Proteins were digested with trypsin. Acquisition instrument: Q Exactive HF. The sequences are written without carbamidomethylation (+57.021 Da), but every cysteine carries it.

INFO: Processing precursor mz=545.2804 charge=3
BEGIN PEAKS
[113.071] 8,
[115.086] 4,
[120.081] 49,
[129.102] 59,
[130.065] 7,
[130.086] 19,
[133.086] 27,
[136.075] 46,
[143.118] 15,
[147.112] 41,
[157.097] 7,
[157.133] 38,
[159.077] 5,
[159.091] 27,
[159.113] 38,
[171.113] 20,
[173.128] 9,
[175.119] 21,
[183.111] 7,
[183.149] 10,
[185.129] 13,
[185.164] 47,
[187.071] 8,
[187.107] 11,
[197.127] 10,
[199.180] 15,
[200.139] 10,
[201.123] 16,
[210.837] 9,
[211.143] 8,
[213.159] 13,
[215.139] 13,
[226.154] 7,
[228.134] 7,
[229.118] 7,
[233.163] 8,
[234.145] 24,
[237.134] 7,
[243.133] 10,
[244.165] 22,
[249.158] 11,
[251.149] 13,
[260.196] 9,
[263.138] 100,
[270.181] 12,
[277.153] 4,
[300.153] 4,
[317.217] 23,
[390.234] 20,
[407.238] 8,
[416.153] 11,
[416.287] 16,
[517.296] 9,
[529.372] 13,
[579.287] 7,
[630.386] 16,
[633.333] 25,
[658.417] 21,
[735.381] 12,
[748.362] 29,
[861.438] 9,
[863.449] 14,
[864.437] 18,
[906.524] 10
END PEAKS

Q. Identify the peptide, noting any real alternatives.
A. VIGMTEAALDGWGVSK
Match confidence: 99%
Alternatives: none

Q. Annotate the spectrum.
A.
- y1-H2O, 129.102
- y1-NH3, 130.086
- y1, 147.112
- W immonium, 159.091
- a2, 185.164
- y4-NH3(2+), 187.107
- b2, 213.159
- y2, 234.145
- b3, 270.181
- ALD internal, 300.153
- y4, 390.234
- DGWG internal, 416.153
- y6, 633.333
- y7, 748.362
- y8, 861.438

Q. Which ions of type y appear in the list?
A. y1, y2, y4, y6, y7 and y8.

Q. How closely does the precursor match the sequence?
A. By calculation the m/z is 545.2800, which means an error of +0.8 ppm.